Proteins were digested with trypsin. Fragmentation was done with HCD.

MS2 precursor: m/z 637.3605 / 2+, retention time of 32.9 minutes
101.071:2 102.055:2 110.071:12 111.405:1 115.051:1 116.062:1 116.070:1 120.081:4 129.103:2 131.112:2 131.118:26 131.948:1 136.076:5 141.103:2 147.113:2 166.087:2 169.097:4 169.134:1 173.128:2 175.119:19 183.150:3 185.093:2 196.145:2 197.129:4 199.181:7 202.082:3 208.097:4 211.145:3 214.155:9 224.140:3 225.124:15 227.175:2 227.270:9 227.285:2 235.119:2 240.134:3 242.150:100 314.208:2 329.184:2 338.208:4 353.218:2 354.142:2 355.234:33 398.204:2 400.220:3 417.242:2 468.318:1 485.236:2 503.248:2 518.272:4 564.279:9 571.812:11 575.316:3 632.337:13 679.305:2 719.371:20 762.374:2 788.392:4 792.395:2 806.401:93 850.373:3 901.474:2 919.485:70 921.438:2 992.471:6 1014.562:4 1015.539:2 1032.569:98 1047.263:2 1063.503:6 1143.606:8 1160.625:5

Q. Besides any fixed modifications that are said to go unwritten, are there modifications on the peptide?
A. No, none.

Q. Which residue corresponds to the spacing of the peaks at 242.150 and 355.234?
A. Observed 113.084, residue mass 113.084, matched to leucine or isoleucine (L/I).

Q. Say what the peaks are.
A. 175.119 y1 +R, 417.242 y3 +LE, 575.316 y5 +GT, 632.337 y6 +G, 719.371 y7 +S, 806.401 y8 +S, 919.485 y9 +I, 1032.569 y10 +L, 1160.625 y11 +Q, 242.150 b2 +IQ, 355.234 b3 +L, 468.318 b4 +I, 400.220 y3-NH3, 788.392 y8-H2O, 901.474 y9-H2O, 1014.562 y10-H2O, 1015.539 y10-NH3, 1143.606 y11-NH3, 571.812 y11-H2O 2+, 224.140 b2-H2O, 225.124 b2-NH3, 338.208 b3-NH3, 214.155 a2, 115.051 int. GG, 199.181 int. LI-CO, 202.082 int. SGG, 227.175 int. LI, 314.208 int. LIS, 329.184 int. GGTL, 101.071 immonium Q, 102.055 immonium E

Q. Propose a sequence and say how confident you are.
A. IQLISSGGTLER (99%)